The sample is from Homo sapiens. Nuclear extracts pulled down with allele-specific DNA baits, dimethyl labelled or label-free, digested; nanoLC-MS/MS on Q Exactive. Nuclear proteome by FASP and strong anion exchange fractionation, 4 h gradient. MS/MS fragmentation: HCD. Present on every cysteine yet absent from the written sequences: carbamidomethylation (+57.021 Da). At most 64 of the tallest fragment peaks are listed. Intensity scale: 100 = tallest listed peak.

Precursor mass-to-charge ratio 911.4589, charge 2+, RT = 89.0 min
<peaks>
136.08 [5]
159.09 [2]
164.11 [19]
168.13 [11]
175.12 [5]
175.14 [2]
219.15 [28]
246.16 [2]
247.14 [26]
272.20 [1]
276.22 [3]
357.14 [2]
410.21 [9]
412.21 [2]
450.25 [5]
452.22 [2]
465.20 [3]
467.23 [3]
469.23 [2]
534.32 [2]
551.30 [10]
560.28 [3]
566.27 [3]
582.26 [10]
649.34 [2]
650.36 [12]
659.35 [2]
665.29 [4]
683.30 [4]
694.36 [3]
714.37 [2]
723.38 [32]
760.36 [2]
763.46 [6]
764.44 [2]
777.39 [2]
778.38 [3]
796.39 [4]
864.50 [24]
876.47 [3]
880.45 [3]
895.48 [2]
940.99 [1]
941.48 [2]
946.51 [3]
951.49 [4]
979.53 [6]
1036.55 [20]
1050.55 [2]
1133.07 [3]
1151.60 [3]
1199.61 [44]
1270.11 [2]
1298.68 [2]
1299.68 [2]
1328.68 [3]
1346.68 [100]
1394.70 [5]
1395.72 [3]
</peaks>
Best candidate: EFKAFYGDTLVTGFAR, probable, 90%
Calculated monoisotopic mass: 1820.9097 Da
Error: -3.6 ppm
Bonds covered: 11 of 15
Protein: Methylcrotonoyl-CoA carboxylase beta chain, mitochondrial (MCCC2, Q9HCC0)
Species: Homo sapiens
Marked peaks:
ion	m/z
imm. Y	136.08
y1	175.12
y2	246.16
y4	450.25
y5	551.30
y6	650.36
y7	763.46
y8	864.50
y9	979.53
y10	1036.55
y11	1199.61
y12-H2O	1328.68
y12	1346.68